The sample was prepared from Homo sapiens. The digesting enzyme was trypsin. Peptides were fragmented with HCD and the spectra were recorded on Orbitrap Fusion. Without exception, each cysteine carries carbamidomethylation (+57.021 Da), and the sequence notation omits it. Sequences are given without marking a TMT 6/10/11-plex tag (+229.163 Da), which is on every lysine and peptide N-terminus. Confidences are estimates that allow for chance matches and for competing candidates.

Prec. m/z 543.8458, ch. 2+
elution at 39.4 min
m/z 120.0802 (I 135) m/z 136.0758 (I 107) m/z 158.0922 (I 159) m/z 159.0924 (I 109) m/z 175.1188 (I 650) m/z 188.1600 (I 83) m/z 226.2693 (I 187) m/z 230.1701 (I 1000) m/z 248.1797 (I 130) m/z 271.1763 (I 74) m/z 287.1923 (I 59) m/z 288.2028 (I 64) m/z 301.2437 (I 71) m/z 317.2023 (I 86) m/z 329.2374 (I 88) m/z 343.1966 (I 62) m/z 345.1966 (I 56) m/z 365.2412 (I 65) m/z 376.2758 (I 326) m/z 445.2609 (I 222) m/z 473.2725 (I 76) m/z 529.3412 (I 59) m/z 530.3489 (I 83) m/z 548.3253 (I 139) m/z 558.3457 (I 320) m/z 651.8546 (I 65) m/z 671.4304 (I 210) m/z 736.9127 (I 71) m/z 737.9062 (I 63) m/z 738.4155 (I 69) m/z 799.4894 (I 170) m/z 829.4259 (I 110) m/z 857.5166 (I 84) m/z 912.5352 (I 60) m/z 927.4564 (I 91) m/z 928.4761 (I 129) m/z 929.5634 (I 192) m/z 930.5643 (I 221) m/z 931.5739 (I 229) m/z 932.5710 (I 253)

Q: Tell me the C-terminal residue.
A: Arginine, written R.

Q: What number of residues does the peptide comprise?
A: Residues: 7.

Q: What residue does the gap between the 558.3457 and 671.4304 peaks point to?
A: Observed 113.0847, residue mass 113.0841, matched to leucine or isoleucine (L/I).

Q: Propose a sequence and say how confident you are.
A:
* SQLLQLR (98%)

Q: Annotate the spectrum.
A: y1-NH3 (158.0922), y1 (175.1188), tag ion (230.1701), y2-NH3 (271.1763), y2 (288.2028), b1 (317.2023), b2 (445.2609), y4 (529.3412), a3 (530.3489), b3 (558.3457), b4 (671.4304), b5 (799.4894)

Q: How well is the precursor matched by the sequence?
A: The theoretical value, m/z 543.8453, yields a relative error of +1.0 ppm.

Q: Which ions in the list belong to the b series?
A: b1, b2, b3, b4 and b5.

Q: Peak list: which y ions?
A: y1, y2 and y4.